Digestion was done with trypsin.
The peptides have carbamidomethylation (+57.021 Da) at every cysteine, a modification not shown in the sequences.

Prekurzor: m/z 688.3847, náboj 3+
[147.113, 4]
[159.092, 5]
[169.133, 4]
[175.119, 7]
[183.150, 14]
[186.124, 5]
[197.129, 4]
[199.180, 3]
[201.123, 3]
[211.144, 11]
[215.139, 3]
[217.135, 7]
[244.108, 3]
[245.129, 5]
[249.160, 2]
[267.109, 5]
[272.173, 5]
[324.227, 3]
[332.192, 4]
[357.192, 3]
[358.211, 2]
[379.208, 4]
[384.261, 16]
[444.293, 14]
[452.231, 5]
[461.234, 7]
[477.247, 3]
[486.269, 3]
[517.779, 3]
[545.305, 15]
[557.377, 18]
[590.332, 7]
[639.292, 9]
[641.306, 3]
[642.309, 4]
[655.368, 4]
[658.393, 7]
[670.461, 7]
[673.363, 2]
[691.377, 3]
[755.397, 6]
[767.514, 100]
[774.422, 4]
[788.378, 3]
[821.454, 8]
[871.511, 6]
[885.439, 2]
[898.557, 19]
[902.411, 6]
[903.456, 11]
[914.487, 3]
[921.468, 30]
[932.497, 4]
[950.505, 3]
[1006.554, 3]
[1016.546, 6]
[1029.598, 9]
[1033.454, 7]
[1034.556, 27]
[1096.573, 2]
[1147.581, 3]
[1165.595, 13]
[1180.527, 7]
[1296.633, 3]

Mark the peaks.
767.514 y7
921.468 b8
1034.556 b9
898.557 y8
557.377 y5
384.261 y7^2
444.293 y4
183.150 PL-CO internal
1165.595 b10
903.456 b8-H2O
211.144 PL internal
1029.598 y9
670.461 y6
461.234 b8^2
175.119 y1
590.332 b5
1016.546 b9-H2O
452.231 b8-H2O^2
267.109 b2
197.129 IT-H2O internal
774.422 b7-H2O
655.368 PLITTE internal
215.139 IT internal
517.779 b9^2
477.247 b4
1296.633 b11
691.377 b6
1147.581 b10-H2O
1006.554 a9
324.227 PLI internal
673.363 b6-H2O

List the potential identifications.
- EHPLITTELMMPILGIVR [almost certain, 99%]

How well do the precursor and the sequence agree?
We calculate m/z 688.3846, so the error is +0.2 ppm.

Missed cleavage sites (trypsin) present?
Count: 0.

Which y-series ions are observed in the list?
y1, y4, y5, y6, y7, y8 and y9.

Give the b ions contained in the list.
b2, b4, b5, b6, b8, b9, b10 and b11.